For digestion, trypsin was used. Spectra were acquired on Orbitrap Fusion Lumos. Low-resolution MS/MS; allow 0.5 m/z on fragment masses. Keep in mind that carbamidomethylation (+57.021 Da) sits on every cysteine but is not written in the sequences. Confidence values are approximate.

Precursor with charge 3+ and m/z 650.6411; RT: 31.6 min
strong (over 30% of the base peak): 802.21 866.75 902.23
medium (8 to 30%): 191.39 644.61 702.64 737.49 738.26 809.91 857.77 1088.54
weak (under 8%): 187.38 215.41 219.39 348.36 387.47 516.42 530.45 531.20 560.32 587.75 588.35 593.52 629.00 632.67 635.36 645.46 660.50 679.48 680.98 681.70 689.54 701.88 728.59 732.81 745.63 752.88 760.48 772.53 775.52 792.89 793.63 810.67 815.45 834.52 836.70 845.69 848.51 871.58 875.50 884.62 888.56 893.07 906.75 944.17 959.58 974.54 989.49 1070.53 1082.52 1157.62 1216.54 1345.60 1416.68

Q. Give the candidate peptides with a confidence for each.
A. FAEEADIDREEEEVRI 0.99

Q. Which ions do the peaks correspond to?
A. 387.47 (y3+) | 516.42 (y4+) | 701.88 (y11++) | 737.49 (y12++) | 802.21 (y13++) | 866.75 (y14++) | 902.23 (y15++) | 219.39 (b2+) | 348.36 (b3+) | 857.77 (y14-H2O++) | 893.07 (y15-H2O++) | 191.39 (a2+) | 644.61 (y10++ or b11-H2O++)

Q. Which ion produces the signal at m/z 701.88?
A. m/z 701.88 is assigned as y11++, that is, the last 11 residues (DIDREEEEVRI), charge 2+.